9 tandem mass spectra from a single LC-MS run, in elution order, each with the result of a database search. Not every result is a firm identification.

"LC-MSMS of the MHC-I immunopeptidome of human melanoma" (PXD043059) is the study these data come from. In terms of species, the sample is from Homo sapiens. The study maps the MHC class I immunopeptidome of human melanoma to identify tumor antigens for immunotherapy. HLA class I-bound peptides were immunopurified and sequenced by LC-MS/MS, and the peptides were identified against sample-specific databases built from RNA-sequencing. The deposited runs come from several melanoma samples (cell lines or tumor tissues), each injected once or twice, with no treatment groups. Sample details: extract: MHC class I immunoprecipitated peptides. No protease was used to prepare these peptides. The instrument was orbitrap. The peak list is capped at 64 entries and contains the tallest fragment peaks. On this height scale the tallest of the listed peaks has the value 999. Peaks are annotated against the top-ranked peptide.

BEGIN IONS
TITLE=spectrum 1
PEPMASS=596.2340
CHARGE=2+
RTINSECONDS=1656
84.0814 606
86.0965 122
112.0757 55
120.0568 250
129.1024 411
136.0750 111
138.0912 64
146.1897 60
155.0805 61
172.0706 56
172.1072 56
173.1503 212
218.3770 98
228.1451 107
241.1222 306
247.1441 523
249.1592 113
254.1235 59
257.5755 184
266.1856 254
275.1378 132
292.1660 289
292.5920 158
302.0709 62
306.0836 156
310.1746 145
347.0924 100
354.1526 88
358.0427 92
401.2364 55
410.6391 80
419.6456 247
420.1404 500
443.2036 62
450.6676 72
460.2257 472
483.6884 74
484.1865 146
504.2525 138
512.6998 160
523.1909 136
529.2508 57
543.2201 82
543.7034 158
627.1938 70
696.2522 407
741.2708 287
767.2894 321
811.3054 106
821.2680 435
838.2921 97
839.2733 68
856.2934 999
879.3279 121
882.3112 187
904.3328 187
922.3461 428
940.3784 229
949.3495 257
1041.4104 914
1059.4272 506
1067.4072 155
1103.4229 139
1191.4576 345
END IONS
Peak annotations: nothing assigned
Sequence: no peptide assigned

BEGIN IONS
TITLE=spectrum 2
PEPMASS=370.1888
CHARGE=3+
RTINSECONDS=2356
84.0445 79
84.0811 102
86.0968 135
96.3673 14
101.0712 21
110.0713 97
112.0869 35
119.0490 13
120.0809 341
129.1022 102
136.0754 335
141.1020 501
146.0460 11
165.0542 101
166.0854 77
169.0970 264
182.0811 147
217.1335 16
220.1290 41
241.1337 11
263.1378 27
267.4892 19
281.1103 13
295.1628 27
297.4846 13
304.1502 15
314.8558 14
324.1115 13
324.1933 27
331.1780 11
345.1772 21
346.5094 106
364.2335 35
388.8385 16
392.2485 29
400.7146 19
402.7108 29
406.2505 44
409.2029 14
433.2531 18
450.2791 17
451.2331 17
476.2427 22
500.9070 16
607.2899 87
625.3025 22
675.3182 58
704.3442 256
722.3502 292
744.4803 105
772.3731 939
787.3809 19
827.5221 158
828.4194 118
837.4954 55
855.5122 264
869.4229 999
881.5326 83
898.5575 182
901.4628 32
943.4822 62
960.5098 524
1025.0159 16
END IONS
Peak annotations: 166.0854 y1, 281.1103 y2, 675.3182 y5, 772.3731 y6, 869.4229 y7, 346.5094 y9^3+, 169.0970 b2, 943.4822 b9, 141.1020 a2, 607.2899 PTRHD internal, 704.3442 PPTRHD internal, 110.0713 imm. H, 112.0869 imm. R-NH3, 120.0809 imm. F
Sequence: APAPPTRHDF
Estimated probability: 0.90
PTMs: none | Calculated mass: 1107.5461 Da | Taxon: Homo sapiens

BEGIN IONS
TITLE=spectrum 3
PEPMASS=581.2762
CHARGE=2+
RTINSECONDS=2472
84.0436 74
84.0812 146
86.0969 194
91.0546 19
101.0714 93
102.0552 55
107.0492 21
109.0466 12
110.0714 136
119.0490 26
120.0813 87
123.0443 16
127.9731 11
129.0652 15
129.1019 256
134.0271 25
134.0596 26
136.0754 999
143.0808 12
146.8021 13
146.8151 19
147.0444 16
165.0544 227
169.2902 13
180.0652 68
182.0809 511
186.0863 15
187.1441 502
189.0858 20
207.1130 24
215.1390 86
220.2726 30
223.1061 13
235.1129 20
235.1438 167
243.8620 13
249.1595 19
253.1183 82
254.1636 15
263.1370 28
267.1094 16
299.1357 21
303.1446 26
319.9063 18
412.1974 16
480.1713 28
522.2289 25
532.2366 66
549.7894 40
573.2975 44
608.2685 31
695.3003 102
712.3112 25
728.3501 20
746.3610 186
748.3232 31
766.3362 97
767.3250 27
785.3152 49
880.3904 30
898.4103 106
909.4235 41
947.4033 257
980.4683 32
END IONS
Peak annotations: 182.0809 y1, 253.1183 y2, 947.4033 y9, 215.1390 b2, 746.3610 b8, 909.4235 b9, 980.4683 b10, 728.3501 b8-H2O, 187.1441 a2, 84.0812 imm. K-NH3, 86.0969 imm. L/I, 136.0754 imm. Y
Sequence: TISKSGGDYAY
Estimated probability: 0.75

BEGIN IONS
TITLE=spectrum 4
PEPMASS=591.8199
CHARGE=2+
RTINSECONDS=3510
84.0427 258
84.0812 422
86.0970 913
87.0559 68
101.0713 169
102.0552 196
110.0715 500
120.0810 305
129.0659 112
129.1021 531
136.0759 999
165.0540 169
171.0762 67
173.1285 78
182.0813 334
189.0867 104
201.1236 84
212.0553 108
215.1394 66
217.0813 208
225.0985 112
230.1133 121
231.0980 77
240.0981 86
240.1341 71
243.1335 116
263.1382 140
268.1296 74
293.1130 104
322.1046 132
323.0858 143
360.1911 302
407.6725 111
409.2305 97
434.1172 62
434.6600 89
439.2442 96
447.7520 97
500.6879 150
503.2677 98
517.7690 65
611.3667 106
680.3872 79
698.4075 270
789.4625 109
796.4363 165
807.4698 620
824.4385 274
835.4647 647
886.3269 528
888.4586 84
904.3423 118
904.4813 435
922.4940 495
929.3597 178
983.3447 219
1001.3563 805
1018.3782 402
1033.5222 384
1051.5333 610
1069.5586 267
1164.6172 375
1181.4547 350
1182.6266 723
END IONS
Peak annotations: 1069.5586 y9, 611.3667 b5, 698.4075 b6, 835.4647 b7, 922.4940 b8, 1051.5333 b9, 243.1335 y2-H2O, 680.3872 b6-H2O, 409.2305 b7-H2O^2+, 904.4813 b8-H2O, 1033.5222 b9-H2O, 807.4698 a7, 1182.6266 prec, 86.0970 imm. L/I, 102.0552 imm. E, 110.0715 imm. H
Sequence: LPRMISHSEL
Estimated probability: 0.95
PTMs: none | Calculated mass: 1181.6227 Da | Taxon: Homo sapiens

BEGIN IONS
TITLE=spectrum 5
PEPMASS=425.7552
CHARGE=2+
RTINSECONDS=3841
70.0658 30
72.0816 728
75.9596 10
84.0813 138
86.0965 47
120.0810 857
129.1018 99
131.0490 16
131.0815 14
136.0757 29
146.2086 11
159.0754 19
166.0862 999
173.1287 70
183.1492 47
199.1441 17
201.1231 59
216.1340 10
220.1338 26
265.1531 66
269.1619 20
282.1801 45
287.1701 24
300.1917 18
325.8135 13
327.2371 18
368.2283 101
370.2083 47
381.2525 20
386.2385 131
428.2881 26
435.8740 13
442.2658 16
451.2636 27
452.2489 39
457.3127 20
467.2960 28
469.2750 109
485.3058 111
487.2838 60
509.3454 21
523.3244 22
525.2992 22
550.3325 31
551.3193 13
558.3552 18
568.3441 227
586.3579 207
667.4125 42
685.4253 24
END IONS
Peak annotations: 166.0862 y1, 265.1531 y2, 159.0754 b2, 287.1701 b3, 386.2385 b4, 485.3058 b5, 586.3579 b6, 685.4253 b7, 269.1619 b3-H2O, 368.2283 b4-H2O, 467.2960 b5-H2O, 568.3441 b6-H2O, 667.4125 b7-H2O, 131.0815 a2, 457.3127 a5, 558.3552 a6, 173.1287 VT-CO internal, 199.1441 VV internal, 201.1231 VT internal, 216.1340 SK internal, 282.1801 VVT-H2O internal, 300.1917 VVT internal, 327.2371 KVV internal, 428.2881 KVVT internal, 72.0816 imm. V, 84.0813 imm. K-NH3, 120.0810 imm. F
Sequence: ASKVVTVF
Estimated probability: 0.95
PTMs: none | Calculated mass: 849.4960 Da | Taxon: Homo sapiens

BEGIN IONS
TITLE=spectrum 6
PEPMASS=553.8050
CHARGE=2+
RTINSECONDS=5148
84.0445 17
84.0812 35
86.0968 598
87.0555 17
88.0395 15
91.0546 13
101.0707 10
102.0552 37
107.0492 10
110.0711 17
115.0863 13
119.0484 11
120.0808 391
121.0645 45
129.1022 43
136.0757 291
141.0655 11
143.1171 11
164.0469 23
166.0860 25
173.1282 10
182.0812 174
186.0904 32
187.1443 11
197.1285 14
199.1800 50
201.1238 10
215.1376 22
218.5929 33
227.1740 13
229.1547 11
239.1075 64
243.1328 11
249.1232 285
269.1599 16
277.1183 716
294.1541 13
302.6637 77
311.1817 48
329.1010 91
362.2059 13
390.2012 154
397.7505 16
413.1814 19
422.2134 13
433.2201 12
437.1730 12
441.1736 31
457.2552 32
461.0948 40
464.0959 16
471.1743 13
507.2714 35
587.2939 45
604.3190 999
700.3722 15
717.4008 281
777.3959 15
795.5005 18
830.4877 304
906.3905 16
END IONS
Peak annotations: 166.0860 y1, 507.2714 y4, 604.3190 y5, 302.6637 y5^2+, 717.4008 y6, 830.4877 y7, 277.1183 b2, 390.2012 b3, 433.2201 y3-NH3, 587.2939 y5-NH3, 700.3722 y6-NH3, 249.1232 a2, 362.2059 a3, 199.1800 IL-CO internal, 215.1376 EI-CO internal, 227.1740 IL internal, 243.1328 EI internal, 311.1817 PGR internal, 84.0445 imm. E-H2O, 86.0968 imm. L/I, 101.0707 imm. Q, 102.0552 imm. E, 120.0808 imm. F
Sequence: FEILPGRQF
Estimated probability: 0.95
PTMs: none | Calculated mass: 1105.5920 Da | Taxon: Homo sapiens

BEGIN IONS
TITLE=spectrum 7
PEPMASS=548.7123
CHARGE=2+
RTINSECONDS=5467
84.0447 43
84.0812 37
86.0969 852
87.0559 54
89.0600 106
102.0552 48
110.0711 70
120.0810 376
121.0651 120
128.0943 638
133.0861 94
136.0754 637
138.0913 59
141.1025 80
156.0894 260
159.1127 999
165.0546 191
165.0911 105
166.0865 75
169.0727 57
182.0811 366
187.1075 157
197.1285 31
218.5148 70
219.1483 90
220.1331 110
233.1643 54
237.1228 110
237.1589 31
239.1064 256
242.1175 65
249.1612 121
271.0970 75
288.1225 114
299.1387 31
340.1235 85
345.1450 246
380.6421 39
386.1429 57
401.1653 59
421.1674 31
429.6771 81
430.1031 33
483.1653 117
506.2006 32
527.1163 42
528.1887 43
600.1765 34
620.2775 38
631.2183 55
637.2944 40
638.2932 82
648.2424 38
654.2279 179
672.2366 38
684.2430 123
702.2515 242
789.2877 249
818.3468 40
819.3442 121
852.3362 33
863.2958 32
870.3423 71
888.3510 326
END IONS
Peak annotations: nothing assigned
Sequence: none found

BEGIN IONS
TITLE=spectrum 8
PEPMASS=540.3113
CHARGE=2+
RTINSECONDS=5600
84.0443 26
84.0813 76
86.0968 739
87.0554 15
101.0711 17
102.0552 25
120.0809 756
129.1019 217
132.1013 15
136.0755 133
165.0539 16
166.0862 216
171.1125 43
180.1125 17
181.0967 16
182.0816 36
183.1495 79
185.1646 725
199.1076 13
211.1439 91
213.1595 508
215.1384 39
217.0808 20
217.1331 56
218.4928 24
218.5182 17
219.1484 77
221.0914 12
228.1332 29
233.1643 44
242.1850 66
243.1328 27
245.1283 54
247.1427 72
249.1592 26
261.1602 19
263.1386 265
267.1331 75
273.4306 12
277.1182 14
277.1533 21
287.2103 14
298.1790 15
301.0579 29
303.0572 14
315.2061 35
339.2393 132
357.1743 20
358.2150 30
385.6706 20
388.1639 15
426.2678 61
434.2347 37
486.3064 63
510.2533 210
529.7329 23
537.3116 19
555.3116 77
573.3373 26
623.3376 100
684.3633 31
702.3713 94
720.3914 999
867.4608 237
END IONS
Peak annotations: 166.0862 y1, 510.2533 y4, 623.3376 y5, 720.3914 y6, 867.4608 y7, 434.2347 y7^2+, 213.1595 b2, 277.1182 y2-H2O, 185.1646 a2, 183.1495 PL-CO internal, 211.1439 PL internal, 217.0808 SE internal, 217.1331 FP-CO internal, 233.1643 LF-CO internal, 242.1850 LK internal, 245.1283 FP internal, 261.1602 LF internal, 339.2393 PLK internal, 358.2150 LFP internal, 426.2678 PLKS internal, 486.3064 FPLK internal, 555.3116 PLKSE internal, 84.0443 imm. E-H2O, 84.0813 imm. K-NH3, 86.0968 imm. L/I, 102.0552 imm. E, 120.0809 imm. F
Sequence: VLFPLKSEF
Estimated probability: 0.95
PTMs: none | Calculated mass: 1078.6063 Da | Taxon: Homo sapiens

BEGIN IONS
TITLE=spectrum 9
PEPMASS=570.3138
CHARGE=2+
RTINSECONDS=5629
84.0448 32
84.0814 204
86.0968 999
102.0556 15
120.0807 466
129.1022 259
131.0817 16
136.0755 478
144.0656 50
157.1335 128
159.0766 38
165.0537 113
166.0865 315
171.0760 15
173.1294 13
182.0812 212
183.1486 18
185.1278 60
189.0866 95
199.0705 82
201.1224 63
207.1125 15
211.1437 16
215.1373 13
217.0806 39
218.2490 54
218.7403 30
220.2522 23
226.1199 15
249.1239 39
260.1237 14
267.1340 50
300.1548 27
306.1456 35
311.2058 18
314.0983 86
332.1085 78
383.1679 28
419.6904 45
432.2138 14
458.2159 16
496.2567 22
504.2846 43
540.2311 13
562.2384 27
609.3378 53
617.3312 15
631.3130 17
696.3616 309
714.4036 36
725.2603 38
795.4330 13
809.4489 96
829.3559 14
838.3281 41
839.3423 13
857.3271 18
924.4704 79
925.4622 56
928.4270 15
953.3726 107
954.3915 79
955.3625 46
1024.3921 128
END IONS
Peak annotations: nothing assigned
Sequence: unidentified